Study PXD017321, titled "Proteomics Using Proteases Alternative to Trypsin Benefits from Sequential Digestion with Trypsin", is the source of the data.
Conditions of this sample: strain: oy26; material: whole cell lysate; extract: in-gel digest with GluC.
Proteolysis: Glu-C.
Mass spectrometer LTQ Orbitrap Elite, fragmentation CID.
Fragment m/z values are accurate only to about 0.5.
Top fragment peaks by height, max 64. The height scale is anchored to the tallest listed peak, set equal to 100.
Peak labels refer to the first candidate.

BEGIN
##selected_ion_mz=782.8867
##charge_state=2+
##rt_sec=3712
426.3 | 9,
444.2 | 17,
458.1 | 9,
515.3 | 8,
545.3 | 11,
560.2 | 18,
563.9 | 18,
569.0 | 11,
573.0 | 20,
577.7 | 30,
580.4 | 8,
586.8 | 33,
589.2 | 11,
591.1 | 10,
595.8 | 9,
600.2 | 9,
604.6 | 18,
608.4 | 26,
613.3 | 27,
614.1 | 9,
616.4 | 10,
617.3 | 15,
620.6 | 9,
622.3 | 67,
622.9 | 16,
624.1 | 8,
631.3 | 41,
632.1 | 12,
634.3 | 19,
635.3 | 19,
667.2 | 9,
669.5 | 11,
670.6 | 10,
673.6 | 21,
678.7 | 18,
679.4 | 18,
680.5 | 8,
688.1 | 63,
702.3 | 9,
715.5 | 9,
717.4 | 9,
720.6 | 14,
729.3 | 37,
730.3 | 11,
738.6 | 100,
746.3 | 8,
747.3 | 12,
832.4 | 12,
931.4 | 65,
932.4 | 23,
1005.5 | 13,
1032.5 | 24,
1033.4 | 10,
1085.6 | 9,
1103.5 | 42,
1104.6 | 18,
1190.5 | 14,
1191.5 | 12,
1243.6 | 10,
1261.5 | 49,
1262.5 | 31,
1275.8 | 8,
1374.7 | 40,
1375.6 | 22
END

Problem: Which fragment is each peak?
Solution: 444.2: y(5)-H2O, 515.3: y(6)-H2O, 560.2: b(5), 631.3: b(13)++, 634.3: y(7), 688.1: b(14)++ or b(6), 738.6: b(15)++, 747.3: a(7), 832.4: b(8), 931.4: b(9), 932.4: b(9) iso1, 1005.5: y(11), 1032.5: b(10), 1033.4: b(10) iso1, 1103.5: b(11), 1104.6: b(11) iso1, 1190.5: b(12), 1191.5: b(12) iso1, 1243.6: b(13)-H2O, 1261.5: b(13), 1262.5: b(13) iso1, 1374.7: b(14), 1375.6: b(14) iso1

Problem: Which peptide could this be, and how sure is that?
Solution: VDSEEKSGVTASAITA
Confidence: confident